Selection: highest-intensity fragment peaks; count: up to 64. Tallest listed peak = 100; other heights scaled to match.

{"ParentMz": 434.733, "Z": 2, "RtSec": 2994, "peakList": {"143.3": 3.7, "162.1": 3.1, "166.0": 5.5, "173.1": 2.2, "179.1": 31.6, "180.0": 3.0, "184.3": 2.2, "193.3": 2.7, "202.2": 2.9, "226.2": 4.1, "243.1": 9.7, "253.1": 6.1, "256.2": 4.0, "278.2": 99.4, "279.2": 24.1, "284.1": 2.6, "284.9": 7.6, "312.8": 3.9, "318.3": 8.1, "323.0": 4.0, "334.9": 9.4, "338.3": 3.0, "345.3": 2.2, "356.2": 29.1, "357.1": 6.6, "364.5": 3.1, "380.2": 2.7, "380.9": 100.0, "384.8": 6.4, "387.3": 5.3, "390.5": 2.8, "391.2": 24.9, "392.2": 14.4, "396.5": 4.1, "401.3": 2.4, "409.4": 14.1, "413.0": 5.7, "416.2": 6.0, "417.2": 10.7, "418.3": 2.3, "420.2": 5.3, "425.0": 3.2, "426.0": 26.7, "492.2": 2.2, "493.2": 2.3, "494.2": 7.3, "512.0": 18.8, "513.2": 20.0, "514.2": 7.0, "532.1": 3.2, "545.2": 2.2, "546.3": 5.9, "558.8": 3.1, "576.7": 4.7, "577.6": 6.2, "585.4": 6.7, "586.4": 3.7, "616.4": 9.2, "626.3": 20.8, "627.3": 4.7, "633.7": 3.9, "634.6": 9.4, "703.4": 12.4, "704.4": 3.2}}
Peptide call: NKIPYSF, firm, 98%
Modified residues: none; Molecular formula: C42H61N9O11; From protein: Sulfhydryl oxidase 1 (QSOX1, O00391); Taxon: Homo sapiens; Residues the ladder does not order: N1-K2
Peak annotations:
166.0	y_1
253.1	y_2
416.2	y_3
513.2	y_4
626.3	y_5
243.1	b_2
356.2	b_3
616.4	b_5
703.4	b_6
226.2	b_2-NH3
338.3	b_3-H2O
426.0	p-H2O 2+
357.1	b_3 M+1
514.2	y_4 M+1
627.3	y_5 M+1
704.4	b_6 M+1

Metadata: The sample was obtained from Homo sapiens. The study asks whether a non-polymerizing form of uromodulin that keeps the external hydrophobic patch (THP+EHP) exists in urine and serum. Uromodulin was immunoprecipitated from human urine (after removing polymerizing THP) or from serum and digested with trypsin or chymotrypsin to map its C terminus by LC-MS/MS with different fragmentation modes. Proteolysis was carried out with trypsin. MS/MS fragmentation: CID. The fragment scans are low resolution (about ±0.5 m/z).